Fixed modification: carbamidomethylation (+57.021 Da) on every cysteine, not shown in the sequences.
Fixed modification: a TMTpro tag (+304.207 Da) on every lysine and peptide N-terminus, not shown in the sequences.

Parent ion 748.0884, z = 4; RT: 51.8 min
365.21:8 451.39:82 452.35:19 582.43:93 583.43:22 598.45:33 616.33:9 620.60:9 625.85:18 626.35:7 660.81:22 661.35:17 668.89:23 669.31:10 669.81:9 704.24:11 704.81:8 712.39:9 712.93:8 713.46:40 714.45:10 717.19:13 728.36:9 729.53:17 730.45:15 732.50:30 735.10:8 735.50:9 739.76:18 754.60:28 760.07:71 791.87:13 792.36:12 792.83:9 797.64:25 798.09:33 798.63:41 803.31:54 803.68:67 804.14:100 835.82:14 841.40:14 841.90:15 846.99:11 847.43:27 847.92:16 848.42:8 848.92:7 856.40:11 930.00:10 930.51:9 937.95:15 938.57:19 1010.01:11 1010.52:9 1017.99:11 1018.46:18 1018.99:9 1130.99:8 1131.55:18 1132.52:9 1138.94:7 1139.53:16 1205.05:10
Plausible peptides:
1) QHMDSSTSAASSSNYCNQM[Oxidation]MK: 0.65
2) QHMDSSTSAASSSNYCNQMM[Oxidation]K: 0.25
3) QHM[Oxidation]DSSTSAASSSNYCNQMMK: 0.05
Source protein: Ribonuclease pancreatic (RNASE1, P61823)
Location: 37-57
Assigned peaks, assuming the first: 451.39 = y1, 582.43 = y2, 729.53 = y3, 365.21 = y3^2, 1131.55 = y6, 835.82 = y11^2, 660.81 = b10^2, 930.00 = b15^2, 1010.01 = b16^2, 1130.99 = b18^2, 712.39 = y3-NH3, 704.81 = b11^2 or y8^2, 452.35 = y1 iso1, 583.43 = y2 iso1, 1132.52 = y6 iso1

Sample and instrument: The sample was prepared from Homo sapiens. Sample conditions: material: cultured cells; extract: OOPS interface (RNA-bound proteins); mixed conditions: mesothelioma patient-derived cell lines 7T, 8T, 13T and healthy primary control cells. Protease used: trypsin. Run on Orbitrap Fusion Lumos, fragmented with CID. Fragments were measured at unit resolution, so match them within 0.5 m/z.